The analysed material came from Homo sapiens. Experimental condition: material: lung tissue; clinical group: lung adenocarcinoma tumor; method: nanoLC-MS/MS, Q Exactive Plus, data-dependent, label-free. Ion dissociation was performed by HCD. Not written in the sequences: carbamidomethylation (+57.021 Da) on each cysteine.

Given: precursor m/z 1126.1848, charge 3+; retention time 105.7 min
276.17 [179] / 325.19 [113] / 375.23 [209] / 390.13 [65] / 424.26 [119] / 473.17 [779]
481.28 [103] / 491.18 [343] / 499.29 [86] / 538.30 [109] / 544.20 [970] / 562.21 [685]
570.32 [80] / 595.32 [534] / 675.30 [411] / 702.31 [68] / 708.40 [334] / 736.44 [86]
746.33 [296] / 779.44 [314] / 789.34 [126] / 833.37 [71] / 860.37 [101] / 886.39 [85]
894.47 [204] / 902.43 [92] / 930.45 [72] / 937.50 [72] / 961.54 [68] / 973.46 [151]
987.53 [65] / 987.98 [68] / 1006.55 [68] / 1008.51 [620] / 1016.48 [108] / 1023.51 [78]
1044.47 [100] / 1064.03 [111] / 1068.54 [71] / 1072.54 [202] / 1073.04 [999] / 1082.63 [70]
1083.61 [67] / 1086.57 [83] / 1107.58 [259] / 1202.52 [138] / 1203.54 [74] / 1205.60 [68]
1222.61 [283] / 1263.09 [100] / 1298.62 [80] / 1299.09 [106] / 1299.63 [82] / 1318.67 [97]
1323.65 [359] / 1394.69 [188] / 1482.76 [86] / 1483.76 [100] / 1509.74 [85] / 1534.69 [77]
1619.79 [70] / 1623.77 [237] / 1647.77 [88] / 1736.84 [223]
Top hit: (ac)-QNYTALASAVDAMDFINDATDVNDALGYVTR, probable
Mods: acetylation on the N-terminus
Chemical formula: C145H222N38O53S
Calculated mass: 3375.5565 Da
Precursor error: -7.1 ppm
Explained intensity: 33%
From protein: Collagen alpha-1(VI) chain (COL6A1, P12109)
Residues: 895-925
Species: Homo sapiens
Observed mass: 3375.533 Da
Explained peaks: 276.17 y2, 375.23 y3, 538.30 y4, 595.32 y5, 708.40 y6, 779.44 y7, 894.47 y8, 1008.51 y9, 1107.58 y10, 1222.61 y11, 1323.65 y12, 1394.69 y13, 1623.77 y15, 1736.84 y16